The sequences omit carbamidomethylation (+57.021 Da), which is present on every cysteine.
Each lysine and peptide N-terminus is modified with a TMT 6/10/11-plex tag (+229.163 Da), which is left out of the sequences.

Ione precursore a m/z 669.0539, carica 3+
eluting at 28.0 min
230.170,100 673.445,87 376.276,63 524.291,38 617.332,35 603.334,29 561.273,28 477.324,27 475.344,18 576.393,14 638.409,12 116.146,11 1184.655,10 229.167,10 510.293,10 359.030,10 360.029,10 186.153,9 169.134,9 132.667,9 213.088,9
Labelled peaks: [(376.276, "y1 +K"), (477.324, "y2 +T"), (576.393, "y3 +V"), (673.445, "y4 +P"), (561.273, "b3 +SED"), (524.291, "b5(2+) +KE"), (617.332, "b6(2+) +W"), (230.170, "whole tag")]
Call: SEDKEWVPVTK (prob. 0.99)
Formula: C83[13C]12H152N17[15N]3O26 | Calculated monoisotopic mass: 2004.1500 Da | Precursor mass error: -5.1 ppm | Matched intensity: 72% | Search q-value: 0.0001 | Organism: Danio rerio | Neutral mass: 2004.140 Da | Order not fixed by the main ion series: S1-D3, K4-E5

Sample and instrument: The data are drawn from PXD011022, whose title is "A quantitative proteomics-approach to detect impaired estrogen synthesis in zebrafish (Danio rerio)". The sample was obtained from Danio rerio. Tissue homogenized in urea/thiourea/CHAPS/TEAB; TCEP reduction, iodoacetamide alkylation, overnight trypsin digestion; TMT-6plex labelling and pooling; nanoLC gradient 5–95% acetonitrile, data-dependent acquisition on Q Exactive. Sample details: material: testis; time: 21 days exposure. Digest: trypsin. These spectra were measured on Q Exactive.